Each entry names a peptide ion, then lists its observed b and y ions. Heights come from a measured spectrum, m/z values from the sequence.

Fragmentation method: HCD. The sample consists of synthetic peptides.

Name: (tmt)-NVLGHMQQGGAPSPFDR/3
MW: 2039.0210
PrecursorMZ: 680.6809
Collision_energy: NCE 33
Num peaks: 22
175.119 270 y1
344.213 30 b1
375.727 999 b5^2
441.247 190 b6^2
443.282 150 b2
505.276 450 b7^2
534.267 130 y4
556.366 190 b3
569.305 140 b8^2
597.816 100 b9^2
613.387 659 b4
626.327 190 b10^2
661.845 130 b11^2
718.352 519 y6
750.446 410 b5
789.389 110 y7
846.410 180 y8
881.486 140 b6
903.432 579 y9
1031.490 300 y10
1159.549 180 y11
1290.590 130 y12

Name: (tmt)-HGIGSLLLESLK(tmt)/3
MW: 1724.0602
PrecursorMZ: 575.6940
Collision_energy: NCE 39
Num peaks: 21
245.184 30 y2^2
269.171 30 b3^2
297.682 180 b4^2
341.198 599 b5^2
367.229 100 b1
376.276 999 y1
397.740 490 b6^2
424.251 110 b2
454.282 220 b7^2
489.360 440 y2
510.824 30 b8^2
537.335 130 b3
576.392 989 y3
594.356 110 b4
681.388 529 b5
705.434 629 y4
794.472 569 b6
818.518 290 y5
907.556 320 b7
931.603 40 y6
1020.640 30 b8

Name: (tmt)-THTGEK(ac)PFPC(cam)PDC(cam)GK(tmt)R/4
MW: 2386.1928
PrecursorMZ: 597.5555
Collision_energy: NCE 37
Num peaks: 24
175.119 60 y1
234.642 30 b2^2
285.166 30 b3^2
313.677 40 b4^2
331.218 50 b1
375.218 220 y4^2
378.198 70 b5^2
406.869 50 y8^3
432.732 20 y5^2
463.251 260 b6^2
468.277 130 b2
481.258 140 y6^2
511.777 30 b7^2
569.324 60 b3
609.800 999 y8^2
626.346 40 b4
683.334 170 y9^2
731.860 400 y10^2
749.429 50 y4
755.389 160 b5
816.913 30 y11^2
925.494 60 b6
961.509 70 y6
1218.592 60 y8

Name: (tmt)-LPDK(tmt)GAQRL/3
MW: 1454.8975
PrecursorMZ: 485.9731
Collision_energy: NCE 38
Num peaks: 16
132.102 70 y1
288.203 40 y2
343.254 989 b1
416.262 30 y3
440.307 10 b2
451.293 959 y6^2
456.800 210 b4^2
485.310 410 b5^2
487.299 20 y4
508.806 40 y7^2
520.829 450 b6^2
544.320 60 y5
555.334 380 b3
557.333 999 y8^2
584.858 250 b7^2
1113.658 30 y8

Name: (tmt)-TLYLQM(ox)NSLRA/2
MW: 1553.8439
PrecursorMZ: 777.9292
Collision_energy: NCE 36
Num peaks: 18
246.156 70 y2
331.218 719 b1
359.240 100 y3
444.302 649 b2
446.272 80 y4
560.315 220 y5
607.365 999 b3
707.350 20 y6
720.449 779 b4
733.405 70 b10^2
835.409 40 y7
848.508 619 b5
948.493 50 y8
995.543 40 b6
1109.586 20 b7
1111.556 60 y9
1196.618 20 b8
1224.641 50 y10

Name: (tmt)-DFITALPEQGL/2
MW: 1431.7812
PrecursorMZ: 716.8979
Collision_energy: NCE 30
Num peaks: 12
132.102 50 y1
189.123 30 y2
317.182 150 y3
345.197 50 b1
492.266 50 b2
543.277 619 y5
605.350 110 b3
656.361 50 y6
706.397 120 b4
777.434 639 b5
890.518 999 b6
1116.614 80 b8

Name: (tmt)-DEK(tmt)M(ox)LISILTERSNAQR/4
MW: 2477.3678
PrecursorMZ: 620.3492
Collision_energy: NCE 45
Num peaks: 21
175.119 999 y1
303.178 70 y2
345.197 310 b1
366.199 180 y6^2
374.215 90 y3
416.252 240 b3^2
430.720 60 y7^2
474.240 160 b2
481.244 30 y8^2
488.258 120 y4
489.770 90 b4^2
537.786 30 y9^2
546.312 100 b5^2
575.290 280 y5
594.328 100 y10^2
602.854 50 b6^2
637.844 100 y11^2
646.370 90 b7^2
694.386 90 y12^2
731.391 40 y6
750.928 60 y13^2

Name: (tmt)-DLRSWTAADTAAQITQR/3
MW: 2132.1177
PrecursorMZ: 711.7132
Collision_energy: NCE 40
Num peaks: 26
175.119 829 y1
303.178 130 y2
307.695 240 b3^2
345.197 719 b1
351.211 90 b4^2
404.225 200 y3
458.281 110 b2
494.774 110 b6^2
517.309 180 y4
530.293 160 b7^2
565.811 160 b8^2
623.325 999 b9^2
623.823 490 y12^2
645.368 150 y5
673.849 390 b10^2
709.367 350 b11^2
716.405 300 y6
744.886 210 b12^2
787.442 200 y7
808.915 90 b13^2
888.490 410 y8
894.971 200 y16^2
1003.517 110 y9
1074.554 110 y10
1145.591 110 y11
1246.639 90 y12

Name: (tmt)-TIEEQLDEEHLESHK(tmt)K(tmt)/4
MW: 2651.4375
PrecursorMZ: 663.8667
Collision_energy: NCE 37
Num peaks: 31
331.218 102 b1
367.270 102 y2^2
376.276 333 y1
435.800 154 y3^2
444.302 230 b2
446.275 333 y7^3
479.316 410 y4^2
489.289 51 y8^3
532.303 128 y9^3
543.837 897 y5^2
570.646 51 y10^3
573.345 435 b3
600.379 999 y6^2
608.340 51 y11^3
668.909 538 y7^2
702.387 487 b4
727.354 179 b10^2
733.430 179 y8^2
783.896 26 b11^2
797.951 205 y9^2
830.446 512 b5
848.417 77 b12^2
855.465 333 y10^2
912.007 102 y11^2
943.530 128 b6
957.625 51 y4
1040.557 51 y13^2
1058.557 282 b7
1086.667 51 y5
1187.599 128 b8
1316.642 230 b9

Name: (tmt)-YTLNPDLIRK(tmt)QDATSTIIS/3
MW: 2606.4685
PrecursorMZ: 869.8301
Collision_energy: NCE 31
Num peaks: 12
219.134 444 y2
393.234 333 b1
494.281 111 b2
607.365 333 b3
658.382 111 b9^2
721.408 444 b4
838.001 999 y13^2
933.488 666 b6
958.554 222 b12^2
1108.128 111 y18^2
1138.636 111 b16^2
1195.178 111 b17^2

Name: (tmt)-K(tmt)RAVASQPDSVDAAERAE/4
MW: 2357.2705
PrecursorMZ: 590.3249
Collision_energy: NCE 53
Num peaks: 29
148.060 140 y1
219.098 150 y2
248.515 110 b2^3
272.194 60 b3^3
294.218 50 b1^2
305.216 60 b4^3
328.895 50 b5^3
357.906 90 b6^3
372.268 260 b2^2
375.199 539 y3
381.175 30 y7^2
400.592 120 b7^3
407.787 150 b3^2
457.321 310 b4^2
492.840 350 b5^2
504.241 280 y4
536.356 719 b6^2
575.278 509 y5
600.385 460 b7^2
646.315 999 y6
648.911 50 b8^2
706.425 290 b9^2
761.342 579 y7
814.566 30 b3
860.411 60 y8
947.443 130 y9
984.672 20 b5
1062.470 30 y10
1071.704 50 b6